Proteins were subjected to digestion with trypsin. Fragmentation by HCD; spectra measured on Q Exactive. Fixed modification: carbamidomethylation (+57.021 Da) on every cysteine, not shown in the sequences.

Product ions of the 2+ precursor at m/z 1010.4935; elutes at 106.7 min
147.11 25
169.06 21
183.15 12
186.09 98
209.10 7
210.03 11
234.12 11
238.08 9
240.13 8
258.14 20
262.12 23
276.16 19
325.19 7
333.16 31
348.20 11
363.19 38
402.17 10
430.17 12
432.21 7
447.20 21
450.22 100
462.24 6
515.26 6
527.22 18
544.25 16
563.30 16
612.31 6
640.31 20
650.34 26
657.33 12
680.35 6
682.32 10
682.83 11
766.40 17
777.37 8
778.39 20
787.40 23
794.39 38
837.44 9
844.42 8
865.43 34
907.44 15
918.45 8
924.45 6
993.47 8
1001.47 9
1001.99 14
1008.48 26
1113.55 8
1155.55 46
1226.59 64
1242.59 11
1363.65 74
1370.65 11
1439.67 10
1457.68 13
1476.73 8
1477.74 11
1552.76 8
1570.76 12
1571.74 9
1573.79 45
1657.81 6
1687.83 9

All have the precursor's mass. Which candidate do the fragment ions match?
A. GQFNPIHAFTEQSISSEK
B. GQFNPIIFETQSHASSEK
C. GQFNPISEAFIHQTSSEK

A. The matched b and y ions number 31 for A, 18 for B and 18 for C.

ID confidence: almost certain
Fragment matches:
m/z 147.11: y1
m/z 276.16: y2
m/z 363.19: y3
m/z 450.22: y4
m/z 563.30: y5
m/z 650.34: y6
m/z 778.39: y7
m/z 907.44: y8
m/z 1008.48: y9
m/z 1155.55: y10
m/z 1226.59: y11
m/z 1363.65: y12
m/z 682.32: y12^2
m/z 1476.73: y13
m/z 1573.79: y14
m/z 787.40: y14^2
m/z 1687.83: y15
m/z 844.42: y15^2
m/z 186.09: b2
m/z 333.16: b3
m/z 447.20: b4
m/z 544.25: b5
m/z 657.33: b6
m/z 794.39: b7
m/z 865.43: b8
m/z 1113.55: b10
m/z 1242.59: b11
m/z 1370.65: b12
m/z 1457.68: b13
m/z 1570.76: b14
m/z 1657.81: b15
m/z 258.14: y2-H2O
m/z 432.21: y4-H2O
m/z 169.06: b2-NH3
m/z 430.17: b4-NH3
m/z 527.22: b5-NH3
m/z 640.31: b6-NH3
m/z 777.37: b7-NH3
m/z 1439.67: b13-H2O
m/z 1552.76: b14-H2O
m/z 766.40: a7
m/z 837.44: a8
m/z 1001.99: precursor-NH3^2
m/z 209.10: HA internal
m/z 234.12: FN-CO internal
m/z 262.12: FN internal
m/z 325.19: NPI internal
m/z 348.20: PIH internal
m/z 462.24: NPIH internal
m/z 682.83: y12^2 isotope
m/z 1477.74: y13 isotope